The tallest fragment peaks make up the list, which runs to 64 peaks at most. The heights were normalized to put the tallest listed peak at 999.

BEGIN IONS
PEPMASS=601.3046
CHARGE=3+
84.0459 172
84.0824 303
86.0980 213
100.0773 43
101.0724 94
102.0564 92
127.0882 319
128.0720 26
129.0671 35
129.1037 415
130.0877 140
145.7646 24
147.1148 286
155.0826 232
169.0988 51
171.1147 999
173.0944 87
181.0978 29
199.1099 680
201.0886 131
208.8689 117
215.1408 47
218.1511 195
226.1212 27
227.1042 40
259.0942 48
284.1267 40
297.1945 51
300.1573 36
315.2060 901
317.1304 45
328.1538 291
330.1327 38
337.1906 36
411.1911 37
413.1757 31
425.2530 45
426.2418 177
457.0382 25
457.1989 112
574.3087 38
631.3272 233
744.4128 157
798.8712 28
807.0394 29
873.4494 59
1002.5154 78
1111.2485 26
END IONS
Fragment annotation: 147.1148 = y1 +K; 218.1511 = y2 +A; 315.2060 = y3 +P; 574.3087 = y5 +MQ; 631.3272 = y6 +G; 744.4128 = y7 +L; 873.4494 = y8 +E; 1002.5154 = y9 +E; 259.0942 = b2 +[+42.0106]-SQ[+0.9840]; 129.1037 = y1-H2O; 130.0877 = y1-NH3; 297.1945 = y3-H2O; 425.2530 = y4-H2O; 426.2418 = y4-NH3; 102.0564 = a1; 300.1573 = internal-ELG; 317.1304 = internal-GMQ; 330.1327 = internal-AEE; 84.0459 = immonium E-H2O; 84.0824 = immonium K-NH3; 86.0980 = immonium L/I; 101.0724 = immonium Q
Candidate: [+42.0106]-SQ[+0.9840]NVRTAEELGMQPAK
P(correct): 0.60
Also possible: [+42.0106]-SQNVRTAEELGMQPAK picked at isotope +1 (prob. 0.30); [+42.0106]-SQN[+0.9840]VRTAEELGMQPAK (prob. 0.05)
Observed mass: 1800.892 Da

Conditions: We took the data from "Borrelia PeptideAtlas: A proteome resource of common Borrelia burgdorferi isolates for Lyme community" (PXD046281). The sample is from Borreliella burgdorferi. Recorded for this sample: strain: B31; time: stationary phase; method: Q Exactive.